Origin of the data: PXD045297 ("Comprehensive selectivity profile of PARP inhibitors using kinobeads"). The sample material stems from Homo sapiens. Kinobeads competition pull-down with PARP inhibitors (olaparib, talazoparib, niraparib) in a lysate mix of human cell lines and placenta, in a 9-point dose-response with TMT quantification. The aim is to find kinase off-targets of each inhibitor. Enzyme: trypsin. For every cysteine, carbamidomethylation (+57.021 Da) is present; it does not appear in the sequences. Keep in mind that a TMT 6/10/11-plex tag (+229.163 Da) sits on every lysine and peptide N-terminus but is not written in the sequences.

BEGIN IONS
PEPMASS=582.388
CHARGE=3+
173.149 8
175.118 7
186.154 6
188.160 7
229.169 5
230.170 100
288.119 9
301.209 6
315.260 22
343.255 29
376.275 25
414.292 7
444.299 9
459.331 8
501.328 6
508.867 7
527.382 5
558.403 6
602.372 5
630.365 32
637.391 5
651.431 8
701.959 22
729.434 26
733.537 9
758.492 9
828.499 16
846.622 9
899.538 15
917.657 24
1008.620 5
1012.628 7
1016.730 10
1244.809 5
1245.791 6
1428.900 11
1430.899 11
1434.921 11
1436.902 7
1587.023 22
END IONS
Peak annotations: whole tag 230.17, int TGE 288.12, a1 315.26, b1 343.26, y1 376.28, b2 444.30, y4^2 459.33, b3 501.33, y5^2 508.87, y6^2 558.40, a4 602.37, b4 630.37, y8^2 651.43, y9^2 701.96, b5 729.43, y2 733.54, b6 828.50, y3 846.62, b7 899.54, y4 917.66, b8 1012.63, y5 1016.73
Putative peptide: LTGEVVALKK - 99%
Modifications: only the fixed ones; Elemental formula: C72[13C]12H148N15[15N]3O20; Share of listed intensity explained: 74%; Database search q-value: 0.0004; Source protein: Cyclin-dependent kinase 2 (CDK2, P24941); Species: Homo sapiens; Precursor neutral mass: 1744.142 Da